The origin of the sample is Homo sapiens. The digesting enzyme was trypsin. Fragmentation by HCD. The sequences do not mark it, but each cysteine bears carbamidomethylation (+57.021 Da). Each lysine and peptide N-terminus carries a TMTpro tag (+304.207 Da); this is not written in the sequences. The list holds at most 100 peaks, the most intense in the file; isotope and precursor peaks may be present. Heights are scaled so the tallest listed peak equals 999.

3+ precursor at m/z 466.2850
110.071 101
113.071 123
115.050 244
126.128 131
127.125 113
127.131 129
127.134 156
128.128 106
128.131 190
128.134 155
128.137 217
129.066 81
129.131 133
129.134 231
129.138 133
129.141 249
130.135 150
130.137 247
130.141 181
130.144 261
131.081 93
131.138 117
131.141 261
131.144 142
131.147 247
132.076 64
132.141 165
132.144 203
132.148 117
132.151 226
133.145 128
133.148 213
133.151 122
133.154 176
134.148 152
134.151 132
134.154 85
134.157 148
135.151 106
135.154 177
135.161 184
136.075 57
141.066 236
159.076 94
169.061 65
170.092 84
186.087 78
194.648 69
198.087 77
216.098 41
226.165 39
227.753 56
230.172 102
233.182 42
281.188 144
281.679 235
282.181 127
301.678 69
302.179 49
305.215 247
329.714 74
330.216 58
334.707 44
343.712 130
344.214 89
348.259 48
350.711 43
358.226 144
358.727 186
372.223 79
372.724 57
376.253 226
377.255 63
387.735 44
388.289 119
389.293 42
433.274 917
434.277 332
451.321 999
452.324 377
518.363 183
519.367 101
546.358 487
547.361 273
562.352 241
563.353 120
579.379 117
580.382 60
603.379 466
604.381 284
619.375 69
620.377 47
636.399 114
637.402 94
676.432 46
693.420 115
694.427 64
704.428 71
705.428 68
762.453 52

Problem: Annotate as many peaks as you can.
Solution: 451.321 -> y_1, 433.274 -> b_2, 546.358 -> b_3, 603.379 -> b_4, 452.324 -> y_1 13C, 434.277 -> b_2 13C, 604.381 -> b_4 13C, 547.361 -> b_3 13C, 130.144 -> reporter ion, 131.141 -> reporter ion, 129.141 -> reporter ion, 131.147 -> reporter ion, 130.137 -> reporter ion, 305.215 -> intact tag, 115.050 -> internal GG, 562.352 -> y_2-NH3, 141.066 -> internal GT-H2O, 281.679 -> y_2-NH3++, 129.134 -> reporter ion, 132.151 -> reporter ion, 376.253 -> b_1, 128.137 -> reporter ion, 133.148 -> reporter ion, 132.144 -> reporter ion, 128.131 -> reporter ion, 135.161 -> reporter ion, 518.363 -> a_3, 130.141 -> reporter ion, 135.154 -> reporter ion, 133.154 -> reporter ion, 132.141 -> reporter ion, 127.134 -> reporter ion, 128.134 -> reporter ion, 134.148 -> reporter ion, 130.135 -> reporter ion, 134.157 -> reporter ion, 131.144 -> reporter ion, 129.131 -> reporter ion, 129.138 -> reporter ion, 134.151 -> reporter ion, 126.128 -> reporter ion, 127.131 -> reporter ion, 133.145 -> reporter ion, 282.181 -> y_2-NH3++ 13C, 133.151 -> reporter ion, 563.353 -> y_2-NH3 13C, 579.379 -> y_2, 131.138 -> reporter ion, 132.148 -> reporter ion, 693.420 -> y_4, 636.399 -> y_3, 127.125 -> reporter ion, 128.128 -> reporter ion, 135.151 -> reporter ion, 519.367 -> a_3 13C, 637.402 -> y_3 13C, 159.076 -> internal GT, 131.081 -> internal GT-CO, 134.154 -> reporter ion, 186.087 -> internal GQ, 198.087 -> internal GTG-H2O, 704.428 -> b_5, 619.375 -> y_3-NH3, 694.427 -> y_4 13C, 377.255 -> b_1 13C, 580.382 -> y_2 13C, 348.259 -> a_1, 620.377 -> y_3-NH3 13C, 676.432 -> a_5, 216.098 -> internal GTG, 226.165 -> y_1++

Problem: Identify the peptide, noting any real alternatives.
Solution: AGLGTGGQK, confident, 99%

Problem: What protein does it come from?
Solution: Zinc finger protein 687 (ZNF687, Q8N1G0), residues 456 to 464.

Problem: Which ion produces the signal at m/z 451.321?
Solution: The signal at m/z 451.321 is annotated y_1: the last residue (K), charge 1+.

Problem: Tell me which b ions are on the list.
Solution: b1, b2, b3, b4 and b5.

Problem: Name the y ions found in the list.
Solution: y1, y2, y3 and y4.